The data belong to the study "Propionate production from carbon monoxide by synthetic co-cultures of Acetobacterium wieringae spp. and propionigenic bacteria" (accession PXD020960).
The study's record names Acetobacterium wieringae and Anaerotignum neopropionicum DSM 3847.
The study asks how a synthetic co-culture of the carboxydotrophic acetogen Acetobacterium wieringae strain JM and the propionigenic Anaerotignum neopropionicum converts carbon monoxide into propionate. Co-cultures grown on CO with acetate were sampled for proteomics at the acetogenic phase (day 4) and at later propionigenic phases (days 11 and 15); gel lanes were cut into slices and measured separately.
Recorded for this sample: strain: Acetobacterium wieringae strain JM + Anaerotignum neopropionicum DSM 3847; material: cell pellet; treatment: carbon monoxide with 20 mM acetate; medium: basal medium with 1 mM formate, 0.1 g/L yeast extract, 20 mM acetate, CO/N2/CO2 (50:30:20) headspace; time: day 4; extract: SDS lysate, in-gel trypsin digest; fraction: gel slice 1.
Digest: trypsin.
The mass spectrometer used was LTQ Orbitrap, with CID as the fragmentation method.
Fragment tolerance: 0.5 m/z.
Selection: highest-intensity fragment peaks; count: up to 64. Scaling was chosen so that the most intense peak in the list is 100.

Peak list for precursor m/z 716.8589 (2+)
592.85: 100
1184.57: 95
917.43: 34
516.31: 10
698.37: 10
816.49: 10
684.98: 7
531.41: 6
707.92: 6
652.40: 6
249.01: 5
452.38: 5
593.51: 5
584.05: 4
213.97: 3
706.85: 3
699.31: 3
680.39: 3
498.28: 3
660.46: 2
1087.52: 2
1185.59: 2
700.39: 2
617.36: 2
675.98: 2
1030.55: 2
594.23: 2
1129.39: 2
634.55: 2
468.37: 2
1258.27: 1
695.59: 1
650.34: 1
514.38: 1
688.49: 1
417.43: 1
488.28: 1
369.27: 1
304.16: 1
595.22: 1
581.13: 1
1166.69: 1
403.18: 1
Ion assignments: 531.41 [y4], 660.46 [y5], 816.49 [y7], 917.43 [y8], 1087.52 [y10], 1184.57 [y11], 592.85 [y11^2], 249.01 [b2], 516.31 [b5], 617.36 [b6], 584.05 [y11-H2O^2], 498.28 [b5-H2O], 698.37 [b7-H2O], 707.92 [precursor-H2O^2], 1185.59 [y11+i]
First choice: TM(+15.99)PGITVGENIER (confidence 99%)
Formula: C59H101N17O22S | Monoisotopic mass: 1431.7028 Da | Error: +0.3 ppm | Backbone bonds with an ion: 6 of 12 | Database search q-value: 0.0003 | Protein match: Acyl-CoA dehydrogenase (acdA_1, A0A136WBL6) | Position in protein: 189-201 | Neutral mass: 1431.703 Da | Order not fixed by the main ion series: T1-M2, G4-I5, V7-G8, N10-R13